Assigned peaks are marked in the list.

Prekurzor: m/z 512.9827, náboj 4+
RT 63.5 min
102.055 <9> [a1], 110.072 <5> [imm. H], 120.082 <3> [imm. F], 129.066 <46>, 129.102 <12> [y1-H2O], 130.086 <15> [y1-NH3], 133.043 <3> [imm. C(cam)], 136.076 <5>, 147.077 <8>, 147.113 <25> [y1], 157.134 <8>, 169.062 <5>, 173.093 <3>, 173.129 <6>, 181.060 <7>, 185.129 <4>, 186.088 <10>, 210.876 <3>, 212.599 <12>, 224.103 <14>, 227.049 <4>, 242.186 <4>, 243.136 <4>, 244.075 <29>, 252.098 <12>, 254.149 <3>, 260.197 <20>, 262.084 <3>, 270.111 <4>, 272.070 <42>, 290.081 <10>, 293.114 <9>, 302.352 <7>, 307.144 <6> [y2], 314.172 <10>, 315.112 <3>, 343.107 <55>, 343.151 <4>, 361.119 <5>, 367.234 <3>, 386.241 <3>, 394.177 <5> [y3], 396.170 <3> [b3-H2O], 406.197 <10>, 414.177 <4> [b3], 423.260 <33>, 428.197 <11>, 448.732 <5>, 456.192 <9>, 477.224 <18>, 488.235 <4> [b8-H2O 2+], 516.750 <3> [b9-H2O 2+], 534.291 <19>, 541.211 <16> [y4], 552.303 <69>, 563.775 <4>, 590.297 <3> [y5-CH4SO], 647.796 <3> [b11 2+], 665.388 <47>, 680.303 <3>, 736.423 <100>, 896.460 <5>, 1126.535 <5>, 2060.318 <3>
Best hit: EFHLIHESGEDTLM(+15.99)SC(+57.02)K - good
Modified residues: oxidation on M14 and carbamidomethylation on C16
Calculated mass: 2047.8979 Da
Error: +1.8 ppm
Backbone bonds with an ion: 6 of 16
Protein's organism: Saccharomyces cerevisiae
Measured neutral mass: 2047.902 Da

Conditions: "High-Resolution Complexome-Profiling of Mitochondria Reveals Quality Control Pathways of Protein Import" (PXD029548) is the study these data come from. The material is from Saccharomyces cerevisiae. The sample: material: isolated mitochondria; extract: digitonin-solubilised protein complexes, blue native gel slice; fraction: gel slice 113. Protein cleavage by trypsin. Instrument of acquisition: Orbitrap Exploris 480.